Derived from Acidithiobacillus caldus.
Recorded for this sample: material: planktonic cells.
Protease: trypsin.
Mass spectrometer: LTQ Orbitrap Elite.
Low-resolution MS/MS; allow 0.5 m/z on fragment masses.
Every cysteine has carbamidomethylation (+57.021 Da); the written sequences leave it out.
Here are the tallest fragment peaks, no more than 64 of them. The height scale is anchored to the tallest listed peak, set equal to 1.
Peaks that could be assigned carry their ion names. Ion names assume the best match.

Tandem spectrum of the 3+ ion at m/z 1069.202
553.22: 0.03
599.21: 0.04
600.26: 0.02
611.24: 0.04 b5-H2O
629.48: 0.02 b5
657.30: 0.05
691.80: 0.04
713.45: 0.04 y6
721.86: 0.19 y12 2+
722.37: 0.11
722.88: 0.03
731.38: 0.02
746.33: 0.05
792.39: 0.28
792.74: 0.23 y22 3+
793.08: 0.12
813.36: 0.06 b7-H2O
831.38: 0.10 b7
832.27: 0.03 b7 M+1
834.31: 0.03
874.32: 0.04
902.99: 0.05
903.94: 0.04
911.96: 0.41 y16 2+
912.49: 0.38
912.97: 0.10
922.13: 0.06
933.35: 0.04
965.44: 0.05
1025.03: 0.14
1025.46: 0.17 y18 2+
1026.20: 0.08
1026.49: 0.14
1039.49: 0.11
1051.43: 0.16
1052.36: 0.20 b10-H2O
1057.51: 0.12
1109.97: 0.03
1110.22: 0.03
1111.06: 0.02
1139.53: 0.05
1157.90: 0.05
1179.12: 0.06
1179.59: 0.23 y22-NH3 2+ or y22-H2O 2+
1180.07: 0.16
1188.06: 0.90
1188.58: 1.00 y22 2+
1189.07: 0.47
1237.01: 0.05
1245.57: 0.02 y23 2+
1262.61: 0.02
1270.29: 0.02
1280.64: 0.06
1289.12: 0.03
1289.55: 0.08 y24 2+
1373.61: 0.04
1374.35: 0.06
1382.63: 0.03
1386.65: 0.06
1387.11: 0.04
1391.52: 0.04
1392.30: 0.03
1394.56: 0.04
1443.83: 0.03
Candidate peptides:
#1 EALEWSDPAASPEPPADEALRYPATRIPR - good, 90%
Modified residues: none
Theoretical neutral mass: 3204.5840 Da
Explained intensity: 38%
Cleavages seen: 7 of 28
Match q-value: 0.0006
Source protein: Ribonuclease E (rne, A0A1E7YPE7)
Taxon: Acidithiobacillus caldus
Residues whose order the peaks leave open: E1-W5, P8-S11, P12-E13, P14-D17, E18-P23, A24-R29